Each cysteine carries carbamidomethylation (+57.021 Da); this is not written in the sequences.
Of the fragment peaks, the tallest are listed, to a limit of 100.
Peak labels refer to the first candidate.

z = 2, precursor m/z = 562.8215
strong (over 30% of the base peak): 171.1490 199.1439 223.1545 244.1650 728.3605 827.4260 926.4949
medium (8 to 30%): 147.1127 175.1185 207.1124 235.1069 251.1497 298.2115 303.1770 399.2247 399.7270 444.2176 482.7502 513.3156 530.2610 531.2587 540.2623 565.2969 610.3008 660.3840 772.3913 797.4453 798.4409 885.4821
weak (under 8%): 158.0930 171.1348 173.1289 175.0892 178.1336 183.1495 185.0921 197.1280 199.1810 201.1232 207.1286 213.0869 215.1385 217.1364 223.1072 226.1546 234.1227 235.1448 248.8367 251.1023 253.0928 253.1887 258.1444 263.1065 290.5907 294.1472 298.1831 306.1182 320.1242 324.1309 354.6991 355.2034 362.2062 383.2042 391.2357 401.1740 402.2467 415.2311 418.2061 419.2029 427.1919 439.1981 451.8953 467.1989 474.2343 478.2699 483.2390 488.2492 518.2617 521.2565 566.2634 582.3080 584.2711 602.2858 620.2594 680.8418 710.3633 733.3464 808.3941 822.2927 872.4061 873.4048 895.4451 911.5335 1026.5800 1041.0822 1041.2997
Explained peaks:
- y(1), 147.11
- y(2), 244.17
- y(3), 391.24
- y(4), 478.27
- y(5), 565.30
- y(6), 728.36
- y(7), 827.43
- y(8), 926.49
- b(2), 199.14
- b(3), 298.21
- y(2)-18, 226.15
- a(2), 171.15
- int(SF-28), 207.11
- int(YS-28), 223.11
- int(SF), 235.11
- int(YS), 251.10
- int(VVY), 362.21
Interpretation: VVVVYSSFPK [0.99]
Chemical formula: C55H85N11O14 | Calculated mass: 1123.6277 Da | Precursor error: +0.6 ppm | Share of listed intensity explained: 48% | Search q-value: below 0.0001 | Source protein: Uncharacterized protein (B9G79_07675, A0A1Z3N7N9) | Protein positions: 111-120 | Precursor neutral mass: 1123.628 Da | Order not shown by the fragments: none

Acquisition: Sample conditions: organism: Bdellovibrio bacteriovorus; material: cells; extract: whole cell extract; method: Q Exactive, HCD, 120 min gradient. Cleavage enzyme: trypsin. Fragment ions were generated by HCD.